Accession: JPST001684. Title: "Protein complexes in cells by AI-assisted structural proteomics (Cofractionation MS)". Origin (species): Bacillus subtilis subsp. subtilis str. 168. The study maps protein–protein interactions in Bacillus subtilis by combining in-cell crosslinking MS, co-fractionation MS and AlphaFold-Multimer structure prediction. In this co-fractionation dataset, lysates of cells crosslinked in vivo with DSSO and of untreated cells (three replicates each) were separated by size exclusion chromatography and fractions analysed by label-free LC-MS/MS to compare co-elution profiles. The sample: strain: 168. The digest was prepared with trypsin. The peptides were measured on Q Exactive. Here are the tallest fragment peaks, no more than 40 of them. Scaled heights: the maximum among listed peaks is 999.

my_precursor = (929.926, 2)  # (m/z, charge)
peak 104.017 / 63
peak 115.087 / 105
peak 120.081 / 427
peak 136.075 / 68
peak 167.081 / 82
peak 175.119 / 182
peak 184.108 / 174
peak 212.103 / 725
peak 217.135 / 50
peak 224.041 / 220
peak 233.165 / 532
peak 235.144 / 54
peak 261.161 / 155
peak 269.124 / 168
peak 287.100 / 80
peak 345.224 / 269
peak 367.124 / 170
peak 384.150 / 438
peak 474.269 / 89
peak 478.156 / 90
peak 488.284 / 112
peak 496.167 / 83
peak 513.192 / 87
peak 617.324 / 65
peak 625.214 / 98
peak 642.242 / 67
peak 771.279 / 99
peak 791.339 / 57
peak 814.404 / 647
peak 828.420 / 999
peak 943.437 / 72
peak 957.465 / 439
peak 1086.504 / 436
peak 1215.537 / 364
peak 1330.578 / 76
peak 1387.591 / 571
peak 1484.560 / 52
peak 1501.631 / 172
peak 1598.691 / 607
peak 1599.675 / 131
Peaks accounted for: y(1) 175.119 | y(3) 345.224 | y(4) 488.284 | y(5) 617.324 | y(7) 828.420 | y(8) 957.465 | y(9) 1086.504 | y(10) 1215.537 | y(11) 1330.578 | y(12) 1387.591 | y(13) 1501.631 | y(14) 1598.691 | b(2) 261.161 | y(14)-NH3 2+ 791.339 | a(2) 233.165 | internal PN-CO 184.108 | internal PN 212.103 | internal PNG 269.124 | internal NGD 287.100 | internal PNGD 384.150 | internal PNGDE 513.192 | imm. F 120.081
Sequence: IFPNGDEEEPNEE[Methyl]GLR
Certainty: low
Close rivals: IFPNGDEEEPNE[Methyl]EGLR - very low
From protein: Aryl-phospho-beta-D-glucosidase BglH (bglH, P40740)
Species: Bacillus subtilis